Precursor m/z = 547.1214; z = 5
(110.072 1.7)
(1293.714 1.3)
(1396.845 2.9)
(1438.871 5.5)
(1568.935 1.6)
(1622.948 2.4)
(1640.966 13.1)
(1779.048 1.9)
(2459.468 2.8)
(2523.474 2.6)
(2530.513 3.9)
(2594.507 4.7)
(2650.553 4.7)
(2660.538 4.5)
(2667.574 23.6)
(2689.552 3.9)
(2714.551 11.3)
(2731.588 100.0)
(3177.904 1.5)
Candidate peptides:
- HAKRVTIM[Oxidation]PKDIQLARRIRGERA	0.60
- other	0.40
Assignments: 110.072 -> immonium H, 1293.714 -> b11, 1438.871 -> y12, 1779.048 -> y15, 2459.468 -> y21-CH4SO, 2523.474 -> y21, 2530.513 -> y22-CH4SO, 2594.507 -> y22, 2731.588 -> precursor

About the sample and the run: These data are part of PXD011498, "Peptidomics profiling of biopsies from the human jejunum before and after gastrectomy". The sample was obtained from Homo sapiens. Experimental condition: material: jejunum biopsy tissue; extract: peptides, guanidine HCl homogenate, acetonitrile precipitation, HLB solid phase extraction, reduced and alkylated. Measurement was carried out with no protease digestion. The measurements were made on Q Exactive.